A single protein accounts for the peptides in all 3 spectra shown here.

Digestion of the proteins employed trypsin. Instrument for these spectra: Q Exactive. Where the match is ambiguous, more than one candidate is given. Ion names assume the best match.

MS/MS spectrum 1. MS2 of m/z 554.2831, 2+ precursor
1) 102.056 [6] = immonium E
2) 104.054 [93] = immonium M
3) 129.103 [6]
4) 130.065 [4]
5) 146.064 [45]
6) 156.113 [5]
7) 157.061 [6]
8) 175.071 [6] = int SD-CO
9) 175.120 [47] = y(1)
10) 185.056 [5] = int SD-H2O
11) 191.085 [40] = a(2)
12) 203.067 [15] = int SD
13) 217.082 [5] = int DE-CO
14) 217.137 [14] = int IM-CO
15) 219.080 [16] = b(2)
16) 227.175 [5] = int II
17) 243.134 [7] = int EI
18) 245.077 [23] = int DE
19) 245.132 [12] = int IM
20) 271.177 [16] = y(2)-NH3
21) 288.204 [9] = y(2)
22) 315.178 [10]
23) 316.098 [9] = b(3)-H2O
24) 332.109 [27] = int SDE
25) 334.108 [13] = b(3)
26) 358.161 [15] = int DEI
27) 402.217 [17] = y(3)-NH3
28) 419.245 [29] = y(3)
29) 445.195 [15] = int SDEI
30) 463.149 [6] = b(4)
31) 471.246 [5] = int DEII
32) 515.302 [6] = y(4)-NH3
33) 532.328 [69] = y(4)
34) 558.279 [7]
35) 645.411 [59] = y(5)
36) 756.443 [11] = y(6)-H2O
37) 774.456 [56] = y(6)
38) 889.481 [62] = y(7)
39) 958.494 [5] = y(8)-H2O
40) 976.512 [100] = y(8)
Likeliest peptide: MSDEIIMLR
Match probability: 0.99

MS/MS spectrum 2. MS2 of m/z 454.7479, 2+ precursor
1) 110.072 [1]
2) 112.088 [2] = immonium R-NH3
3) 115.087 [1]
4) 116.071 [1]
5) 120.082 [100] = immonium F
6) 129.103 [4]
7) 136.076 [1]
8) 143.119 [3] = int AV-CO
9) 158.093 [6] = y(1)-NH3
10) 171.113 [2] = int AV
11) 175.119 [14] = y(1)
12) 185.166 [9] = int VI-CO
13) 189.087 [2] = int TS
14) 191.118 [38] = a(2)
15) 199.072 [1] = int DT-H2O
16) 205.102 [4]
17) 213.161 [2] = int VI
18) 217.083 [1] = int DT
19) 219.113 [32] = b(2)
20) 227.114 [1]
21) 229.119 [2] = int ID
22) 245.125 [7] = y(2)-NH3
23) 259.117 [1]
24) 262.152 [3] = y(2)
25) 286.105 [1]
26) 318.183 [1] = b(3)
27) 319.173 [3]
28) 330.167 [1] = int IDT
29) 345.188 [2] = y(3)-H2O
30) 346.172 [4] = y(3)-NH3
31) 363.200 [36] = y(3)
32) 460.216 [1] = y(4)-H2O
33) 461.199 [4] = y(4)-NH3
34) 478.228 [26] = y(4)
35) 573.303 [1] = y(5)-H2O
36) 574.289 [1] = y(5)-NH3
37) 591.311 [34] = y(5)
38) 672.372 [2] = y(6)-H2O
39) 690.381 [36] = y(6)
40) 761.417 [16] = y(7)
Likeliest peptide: FAVIDTSR
Match probability: 0.99

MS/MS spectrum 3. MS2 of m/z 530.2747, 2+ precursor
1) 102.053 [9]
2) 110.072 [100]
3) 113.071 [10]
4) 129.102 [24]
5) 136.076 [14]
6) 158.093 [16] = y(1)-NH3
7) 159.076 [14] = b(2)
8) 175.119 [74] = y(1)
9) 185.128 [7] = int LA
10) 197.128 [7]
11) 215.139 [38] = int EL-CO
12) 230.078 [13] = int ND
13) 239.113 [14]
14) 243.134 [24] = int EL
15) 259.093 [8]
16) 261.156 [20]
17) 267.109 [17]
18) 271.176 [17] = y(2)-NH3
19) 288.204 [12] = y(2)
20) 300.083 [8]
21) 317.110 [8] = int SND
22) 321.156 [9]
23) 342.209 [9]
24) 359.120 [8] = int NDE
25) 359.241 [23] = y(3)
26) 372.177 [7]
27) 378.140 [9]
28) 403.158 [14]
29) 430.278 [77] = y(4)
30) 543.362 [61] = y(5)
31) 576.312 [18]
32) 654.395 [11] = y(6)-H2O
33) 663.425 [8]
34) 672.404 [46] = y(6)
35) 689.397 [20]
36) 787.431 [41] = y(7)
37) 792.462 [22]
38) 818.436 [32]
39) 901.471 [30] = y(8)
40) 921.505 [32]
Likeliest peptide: ASNDELAAIR
Match probability: 0.99

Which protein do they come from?
Outer membrane protein (FUT82_11225, A0A0B7GUJ8, Treponema phagedenis).

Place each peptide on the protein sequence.
FAVIDTSR (25-32), MSDEIIMLR (61-69), ASNDELAAIR (104-113).

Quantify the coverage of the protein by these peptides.
Of the 171 residues in the protein, the peptides cover 27, or 16%.